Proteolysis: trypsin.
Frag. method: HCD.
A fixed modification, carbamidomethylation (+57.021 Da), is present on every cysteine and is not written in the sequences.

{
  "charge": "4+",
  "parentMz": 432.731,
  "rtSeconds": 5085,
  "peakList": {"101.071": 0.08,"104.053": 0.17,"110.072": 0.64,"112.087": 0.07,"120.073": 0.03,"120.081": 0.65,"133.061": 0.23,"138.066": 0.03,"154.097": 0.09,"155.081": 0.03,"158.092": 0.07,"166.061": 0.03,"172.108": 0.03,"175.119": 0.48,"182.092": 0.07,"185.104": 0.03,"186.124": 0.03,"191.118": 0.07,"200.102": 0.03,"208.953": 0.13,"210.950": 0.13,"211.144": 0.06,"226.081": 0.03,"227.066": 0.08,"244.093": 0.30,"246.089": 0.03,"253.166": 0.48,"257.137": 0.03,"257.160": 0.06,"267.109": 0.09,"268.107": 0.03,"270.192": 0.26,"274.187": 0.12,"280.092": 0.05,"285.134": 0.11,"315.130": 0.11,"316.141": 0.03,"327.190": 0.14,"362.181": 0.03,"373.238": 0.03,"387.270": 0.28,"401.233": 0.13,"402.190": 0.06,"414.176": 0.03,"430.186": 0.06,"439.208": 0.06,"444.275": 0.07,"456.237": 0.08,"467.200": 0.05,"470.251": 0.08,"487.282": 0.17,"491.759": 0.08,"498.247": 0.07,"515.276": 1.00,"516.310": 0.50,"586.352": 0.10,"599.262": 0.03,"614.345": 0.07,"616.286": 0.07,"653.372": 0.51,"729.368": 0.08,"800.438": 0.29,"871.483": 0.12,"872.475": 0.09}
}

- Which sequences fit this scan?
  IRMNVDQAFHELVR, 99%

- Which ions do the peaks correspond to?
  101.071 [Q immonium] | 104.053 [M immonium] | 110.072 [H immonium] | 112.087 [R-NH3 immonium] | 120.081 [F immonium] | 158.092 [y1-NH3+] | 172.108 [internal-QA-CO] | 175.119 [y1+] | 200.102 [internal-QA] | 244.093 [internal-DQ] | 246.089 [internal-MN] | 253.166 [b2-NH3+] | 257.137 [internal-FH-CO] | 257.160 [y2-NH3+] | 267.109 [internal-HE] | 270.192 [b2+] | 274.187 [y2+] | 285.134 [internal-FH] | 315.130 [internal-DQA] | 327.190 [y5++] | 373.238 [a3+] | 387.270 [y3+] | 401.233 [b3+] | 402.190 [internal-RMN] | 414.176 [internal-FHE] | 487.282 [a4+] | 491.759 [y8-NH3++] | 498.247 [b4-NH3+] | 515.276 [b4+] | 516.310 [y4+] | 586.352 [a5+] | 614.345 [b5+] | 653.372 [y5+] | 729.368 [b6+] | 800.438 [y6+] | 871.483 [y7+]